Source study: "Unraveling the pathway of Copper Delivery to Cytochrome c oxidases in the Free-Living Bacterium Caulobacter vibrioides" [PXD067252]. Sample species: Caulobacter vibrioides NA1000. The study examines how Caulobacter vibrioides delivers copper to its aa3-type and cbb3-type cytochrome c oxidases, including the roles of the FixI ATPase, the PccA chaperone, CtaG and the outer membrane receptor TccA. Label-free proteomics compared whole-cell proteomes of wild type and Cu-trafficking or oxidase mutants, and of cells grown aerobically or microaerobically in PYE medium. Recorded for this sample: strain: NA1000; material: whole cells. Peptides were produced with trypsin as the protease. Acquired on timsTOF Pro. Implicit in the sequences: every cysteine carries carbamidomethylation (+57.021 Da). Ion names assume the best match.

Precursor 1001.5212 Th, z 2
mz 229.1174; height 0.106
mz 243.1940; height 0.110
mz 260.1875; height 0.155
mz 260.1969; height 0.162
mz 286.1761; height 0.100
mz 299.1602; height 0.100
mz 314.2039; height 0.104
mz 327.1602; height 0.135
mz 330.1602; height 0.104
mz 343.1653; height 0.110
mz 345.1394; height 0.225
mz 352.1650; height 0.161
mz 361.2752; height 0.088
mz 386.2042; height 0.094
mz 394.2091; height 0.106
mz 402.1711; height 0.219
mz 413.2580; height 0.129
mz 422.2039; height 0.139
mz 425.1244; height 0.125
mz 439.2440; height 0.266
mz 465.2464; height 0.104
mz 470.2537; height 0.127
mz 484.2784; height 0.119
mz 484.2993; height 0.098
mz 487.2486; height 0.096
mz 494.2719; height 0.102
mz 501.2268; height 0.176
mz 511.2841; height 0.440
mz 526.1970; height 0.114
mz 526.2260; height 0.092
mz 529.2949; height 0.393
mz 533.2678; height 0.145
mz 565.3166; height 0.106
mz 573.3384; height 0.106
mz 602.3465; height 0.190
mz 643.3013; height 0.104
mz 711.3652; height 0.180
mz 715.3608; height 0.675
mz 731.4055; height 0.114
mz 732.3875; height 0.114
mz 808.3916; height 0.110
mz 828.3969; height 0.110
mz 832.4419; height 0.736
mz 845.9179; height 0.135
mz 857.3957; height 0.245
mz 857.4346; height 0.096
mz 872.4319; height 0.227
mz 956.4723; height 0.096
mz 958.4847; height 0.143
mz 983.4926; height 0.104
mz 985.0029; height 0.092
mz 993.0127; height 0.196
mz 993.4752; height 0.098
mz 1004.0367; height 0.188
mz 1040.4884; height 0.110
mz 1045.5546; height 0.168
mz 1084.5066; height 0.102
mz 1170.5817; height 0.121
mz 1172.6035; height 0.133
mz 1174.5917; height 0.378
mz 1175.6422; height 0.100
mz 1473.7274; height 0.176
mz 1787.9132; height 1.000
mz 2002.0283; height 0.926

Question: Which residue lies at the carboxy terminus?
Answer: K = lysine.

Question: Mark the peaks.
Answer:
260.1969 → y2 +IK
602.3465 → y5 +NEV
731.4055 → y6 +E
832.4419 → y7 +T
1045.5546 → y9 +NV
1174.5917 → y10 +E
1473.7274 → y13 +ADL
1787.9132 → y17
314.2039 → b3 +TIV
529.2949 → b6 +GSA
715.3608 → b8 +AD
1170.5817 → b12
511.2841 → b6-18
993.0127 → parent-17^2+
2002.0283 → parent
229.1174 → int(DL)
345.1394 → int(TEN)

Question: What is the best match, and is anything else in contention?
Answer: TIVGSAADLENVTENEVIK 0.99

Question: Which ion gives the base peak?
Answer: m/z 1787.9132: y17, the last 17 residues (VGSAADLENVTENEVIK), charge 1+.

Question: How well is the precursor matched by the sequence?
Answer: Theory gives m/z 1001.5206; the error is then +0.6 ppm.

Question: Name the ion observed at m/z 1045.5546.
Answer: m/z 1045.5546 corresponds to y9, i.e. the last 9 residues (NVTENEVIK), charge 1+.